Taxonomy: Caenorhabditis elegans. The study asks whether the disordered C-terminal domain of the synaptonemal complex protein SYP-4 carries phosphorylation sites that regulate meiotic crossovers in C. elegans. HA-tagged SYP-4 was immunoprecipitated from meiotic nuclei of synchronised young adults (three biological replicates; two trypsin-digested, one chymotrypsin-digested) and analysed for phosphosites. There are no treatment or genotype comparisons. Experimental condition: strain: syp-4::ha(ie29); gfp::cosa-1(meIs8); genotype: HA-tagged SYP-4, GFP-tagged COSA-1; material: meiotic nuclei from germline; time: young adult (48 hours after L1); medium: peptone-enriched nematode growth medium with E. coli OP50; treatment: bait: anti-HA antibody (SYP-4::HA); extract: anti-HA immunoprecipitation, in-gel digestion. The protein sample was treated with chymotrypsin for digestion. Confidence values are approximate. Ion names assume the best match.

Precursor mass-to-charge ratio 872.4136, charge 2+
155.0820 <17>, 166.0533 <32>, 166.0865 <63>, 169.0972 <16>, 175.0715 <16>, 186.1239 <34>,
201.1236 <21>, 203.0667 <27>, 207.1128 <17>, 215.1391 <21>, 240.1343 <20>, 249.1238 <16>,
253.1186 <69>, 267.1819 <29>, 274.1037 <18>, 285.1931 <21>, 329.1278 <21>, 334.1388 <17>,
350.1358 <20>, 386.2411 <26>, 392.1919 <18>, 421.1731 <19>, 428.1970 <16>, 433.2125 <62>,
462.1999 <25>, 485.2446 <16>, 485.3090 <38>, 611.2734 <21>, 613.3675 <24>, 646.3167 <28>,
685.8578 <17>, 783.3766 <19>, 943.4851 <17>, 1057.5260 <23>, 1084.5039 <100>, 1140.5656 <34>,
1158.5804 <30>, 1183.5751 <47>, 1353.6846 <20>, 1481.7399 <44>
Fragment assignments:
* 166.0865 = y1 +F
* 253.1186 = y2 +S
* 186.1239 = b2 +GK
* 285.1931 = b3 +V
* 386.2411 = b4 +T
* 485.3090 = b5 +V
* 613.3675 = b6 +Q
* 943.4851 = b9 +TND
* 1057.5260 = b10 +N
* 1158.5804 = b11 +T
* 350.1358 = y3-H2O
* 421.1731 = y4-H2O
* 169.0972 = b2-NH3
* 267.1819 = b3-H2O
* 1140.5656 = b11-H2O
* 175.0715 = int DS-CO
* 201.1236 = int VT
* 203.0667 = int DS
* 249.1238 = int TF
* 274.1037 = int ADS
* 334.1388 = int FAD
Candidate peptides:
1. GKVTVQTNDNTFADSF, probability 0.99
PTMs: none
Elemental formula: C75H114N20O28
Theoretical neutral mass: 1742.8111 Da
Error: +0.9 ppm
Share of listed intensity explained: 51%
Backbone bonds with an ion: 10 of 15
Protein: CUB_2 domain-containing protein (CELE_F54E2.1, Q9TXK1)
Position in protein: 292-307